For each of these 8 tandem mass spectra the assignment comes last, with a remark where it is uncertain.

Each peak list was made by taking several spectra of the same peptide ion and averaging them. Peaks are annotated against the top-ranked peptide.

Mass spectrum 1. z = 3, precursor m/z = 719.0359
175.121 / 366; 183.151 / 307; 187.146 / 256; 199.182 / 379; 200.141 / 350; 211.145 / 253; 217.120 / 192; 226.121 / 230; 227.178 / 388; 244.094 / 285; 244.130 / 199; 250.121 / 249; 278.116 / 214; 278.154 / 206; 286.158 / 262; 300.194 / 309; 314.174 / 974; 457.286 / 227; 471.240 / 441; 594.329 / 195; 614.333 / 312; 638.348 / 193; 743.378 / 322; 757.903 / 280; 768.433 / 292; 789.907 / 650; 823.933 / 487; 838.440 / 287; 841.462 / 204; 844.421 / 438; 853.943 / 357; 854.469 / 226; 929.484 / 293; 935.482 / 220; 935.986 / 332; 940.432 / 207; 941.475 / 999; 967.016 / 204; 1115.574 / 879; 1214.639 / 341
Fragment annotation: y1 at 175.121; y5 at 614.333; y6 at 743.378; y7 at 844.421; y8 at 941.475; y8 2+ at 471.240; y16 2+ at 935.482; b2 at 286.158; b9 at 1115.574; b10 at 1214.639; y16 2+ isotope at 935.986
Peptide matches:
1. VWLNRYPADVPTEINPDR: 90%
Source protein: Long-chain-fatty-acid--CoA ligase (fadD, P69451)
Residues: 4-21

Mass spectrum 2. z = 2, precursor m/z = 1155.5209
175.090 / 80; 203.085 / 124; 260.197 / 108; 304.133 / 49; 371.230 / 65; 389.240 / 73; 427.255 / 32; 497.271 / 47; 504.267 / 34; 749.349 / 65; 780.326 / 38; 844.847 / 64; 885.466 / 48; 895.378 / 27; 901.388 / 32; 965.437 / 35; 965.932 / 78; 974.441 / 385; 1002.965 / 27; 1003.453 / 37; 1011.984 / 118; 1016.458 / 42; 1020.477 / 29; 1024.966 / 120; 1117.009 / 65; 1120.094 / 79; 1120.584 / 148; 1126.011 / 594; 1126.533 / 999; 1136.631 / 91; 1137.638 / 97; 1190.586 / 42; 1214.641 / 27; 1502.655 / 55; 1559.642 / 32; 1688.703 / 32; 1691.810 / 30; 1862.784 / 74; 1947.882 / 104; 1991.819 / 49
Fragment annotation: y2 at 260.197; y3 at 389.240; y4 at 504.267; y6 at 749.349; y8 at 1020.477; y10 at 1190.586; b2 at 203.085; b3 at 304.133; y3-H2O at 371.230; y8-NH3 at 1003.453; b17-NH3 2+ at 895.378; a2 at 175.090
Peptide matches:
1. AMTPGC(+57.02)TVQACGLRDNMDELK: 90%
Source protein: Peroxiredoxin Bcp (bcp, P0AE52)
Residues: 41-61

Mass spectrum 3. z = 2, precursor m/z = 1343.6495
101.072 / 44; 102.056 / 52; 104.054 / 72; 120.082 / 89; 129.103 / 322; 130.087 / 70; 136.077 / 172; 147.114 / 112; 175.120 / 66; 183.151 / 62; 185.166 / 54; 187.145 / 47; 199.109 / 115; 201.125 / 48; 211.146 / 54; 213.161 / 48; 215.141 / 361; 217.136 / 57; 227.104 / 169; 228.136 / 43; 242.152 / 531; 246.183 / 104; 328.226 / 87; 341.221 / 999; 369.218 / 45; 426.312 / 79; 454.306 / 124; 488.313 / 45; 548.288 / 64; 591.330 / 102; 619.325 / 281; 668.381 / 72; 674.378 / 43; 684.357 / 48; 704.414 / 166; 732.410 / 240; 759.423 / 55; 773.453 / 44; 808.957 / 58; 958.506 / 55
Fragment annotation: y1 at 147.114; y2 at 246.183; y4 at 488.313; y6 at 674.378; y7 at 773.453; b4 at 548.288; b5 at 619.325; b6 at 732.410; b8 at 958.506; y1-H2O at 129.103; y1-NH3 at 130.087; a5 at 591.330; a6 at 704.414; Imm-E at 102.056; Imm-M at 104.054; Imm-Y at 136.077
Peptide matches:
1. DRIYALPEM(+15.99)SEEDGYKVADLEVK: 90%
Source protein: Probable ATP-binding protein YbiT (ybiT, P0A9U3)
Residues: 100-122

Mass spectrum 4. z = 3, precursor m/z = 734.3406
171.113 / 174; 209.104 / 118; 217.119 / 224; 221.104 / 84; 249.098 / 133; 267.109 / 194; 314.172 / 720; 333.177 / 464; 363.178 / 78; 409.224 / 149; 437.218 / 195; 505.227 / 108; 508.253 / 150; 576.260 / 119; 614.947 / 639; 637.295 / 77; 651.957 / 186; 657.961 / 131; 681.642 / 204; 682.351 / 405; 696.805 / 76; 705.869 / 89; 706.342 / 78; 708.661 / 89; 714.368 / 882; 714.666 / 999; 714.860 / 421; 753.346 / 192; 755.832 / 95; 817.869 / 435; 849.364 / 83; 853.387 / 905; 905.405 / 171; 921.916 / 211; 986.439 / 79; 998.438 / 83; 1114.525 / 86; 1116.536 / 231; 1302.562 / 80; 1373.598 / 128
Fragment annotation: y3 at 333.177; y5 at 505.227; y6 at 576.260; b2 at 171.113; b4 at 437.218; b5 at 508.253; b6 at 637.295; a4 at 409.224
Peptide matches:
1. VAEHAEIC(+57.02)GRCVSNVAGDGEK: 90%
Source protein: Isoleucine--tRNA ligase (ileS, P00956)
Residues: 914-934

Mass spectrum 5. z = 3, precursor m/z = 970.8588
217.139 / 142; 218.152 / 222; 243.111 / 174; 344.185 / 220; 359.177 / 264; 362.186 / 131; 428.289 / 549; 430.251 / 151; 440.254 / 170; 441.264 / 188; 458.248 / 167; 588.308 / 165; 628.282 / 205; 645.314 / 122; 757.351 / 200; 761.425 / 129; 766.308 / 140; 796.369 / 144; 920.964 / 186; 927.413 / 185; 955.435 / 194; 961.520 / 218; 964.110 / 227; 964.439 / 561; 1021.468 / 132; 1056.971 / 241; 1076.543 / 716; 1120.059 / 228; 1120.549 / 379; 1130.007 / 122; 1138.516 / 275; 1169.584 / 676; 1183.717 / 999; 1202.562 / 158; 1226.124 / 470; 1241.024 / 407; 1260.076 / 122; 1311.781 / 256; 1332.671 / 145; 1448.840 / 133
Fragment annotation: y7 at 761.425; y11 at 1183.717; y12 at 1311.781; y13 at 1448.840; y17-NH3 2+ at 961.520
Peptide matches:
1. IC(+57.02)RTALEKFSQQHQPLLVSLESLGR: 60%

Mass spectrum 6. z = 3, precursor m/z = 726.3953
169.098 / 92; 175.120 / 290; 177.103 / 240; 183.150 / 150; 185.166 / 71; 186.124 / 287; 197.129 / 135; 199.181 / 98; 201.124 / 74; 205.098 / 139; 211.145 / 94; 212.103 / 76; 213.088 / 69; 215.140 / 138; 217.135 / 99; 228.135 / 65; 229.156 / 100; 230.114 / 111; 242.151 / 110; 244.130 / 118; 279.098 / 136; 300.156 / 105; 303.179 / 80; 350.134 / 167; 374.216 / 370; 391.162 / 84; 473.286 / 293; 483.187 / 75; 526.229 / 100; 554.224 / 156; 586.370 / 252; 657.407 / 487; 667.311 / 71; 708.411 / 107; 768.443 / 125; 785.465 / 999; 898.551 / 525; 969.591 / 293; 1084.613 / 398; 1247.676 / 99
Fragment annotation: y1 at 175.120; y2 at 303.179; y3 at 374.216; y4 at 473.286; y5 at 586.370; y6 at 657.407; y7 at 785.465; y8 at 898.551; y9 at 969.591; y10 at 1084.613; y11 at 1247.676; y7-NH3 at 768.443; b6-H2O at 708.411; int GF-CO at 177.103; int KG at 186.124; int GF at 205.098; int QL at 242.151; int YD at 279.098; int DAI at 300.156; int YDA at 350.134; int GFYD at 483.187
Peptide matches:
1. (+71.04)-DVAQLKGFYDAIQALVAQR: 99%
Source protein: Phosphoribosylformylglycinamidine synthase (purL, P15254)
Residues: 859-877

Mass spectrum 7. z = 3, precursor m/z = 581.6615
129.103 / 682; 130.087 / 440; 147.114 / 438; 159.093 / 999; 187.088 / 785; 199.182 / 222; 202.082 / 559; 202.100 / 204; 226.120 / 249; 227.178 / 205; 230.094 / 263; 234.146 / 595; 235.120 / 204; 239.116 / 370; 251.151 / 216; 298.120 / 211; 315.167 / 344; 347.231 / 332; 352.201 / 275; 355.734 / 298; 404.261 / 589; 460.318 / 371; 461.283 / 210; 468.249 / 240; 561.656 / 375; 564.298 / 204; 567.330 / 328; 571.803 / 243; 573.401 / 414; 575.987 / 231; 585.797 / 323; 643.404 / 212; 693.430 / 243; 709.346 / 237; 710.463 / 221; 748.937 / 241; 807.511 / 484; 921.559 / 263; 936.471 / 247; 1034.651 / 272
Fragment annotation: y1 at 147.114; y2 at 234.146; y3 at 347.231; y4 at 460.318; y5 at 573.401; y6 at 710.463; y6 2+ at 355.734; y7 at 807.511; y7 2+ at 404.261; y8 at 921.559; y8 2+ at 461.283; y9 at 1034.651; b1 at 230.094; b5 at 709.346; b7 at 936.471; b9 2+ at 585.797; y1-H2O at 129.103; y1-NH3 at 130.087; y13-NH3 2+ at 748.937; a1 at 202.100; precursor-NH3 3+ at 575.987; int LI-CO at 199.182; int LI at 227.178; int PH at 235.120; int TH at 239.116; int HL at 251.151; int THL at 352.201; Imm-W at 159.093
Peptide matches:
1. (+43.01)-WQTHLINPHIILSK: 99%
Source protein: Ribosome-associated inhibitor A (raiA, P0AD49)
Residues: 30-43

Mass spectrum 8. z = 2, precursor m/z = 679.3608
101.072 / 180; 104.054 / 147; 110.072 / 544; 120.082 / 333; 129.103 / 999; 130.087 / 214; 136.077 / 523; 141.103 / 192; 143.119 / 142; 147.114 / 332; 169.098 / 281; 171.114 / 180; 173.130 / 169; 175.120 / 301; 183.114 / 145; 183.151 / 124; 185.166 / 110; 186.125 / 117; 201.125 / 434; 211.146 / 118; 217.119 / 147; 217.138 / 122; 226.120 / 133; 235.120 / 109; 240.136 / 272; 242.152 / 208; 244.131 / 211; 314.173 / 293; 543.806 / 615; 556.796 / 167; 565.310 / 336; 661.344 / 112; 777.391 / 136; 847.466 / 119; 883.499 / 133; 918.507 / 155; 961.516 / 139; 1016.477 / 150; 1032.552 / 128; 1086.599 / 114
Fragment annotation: y1 at 147.114; y7 at 847.466; y8 at 918.507; y10 at 1086.599; y10 2+ at 543.806; y1-H2O at 129.103; y1-NH3 at 130.087; a2 at 244.131; int PAA at 240.136; Imm-Q at 101.072; Imm-M at 104.054
Peptide matches:
1. (+43.01)-EVPAAIQKAMEK: 80%
2. EVPAAIQK(+43.01)AMEK: 10%
Source protein: Small ribosomal subunit protein uS5 (rpsE, P0A7W1)
Residues: 55-66

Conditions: Source organism: Escherichia coli. The data were collected using HCD fragmentation.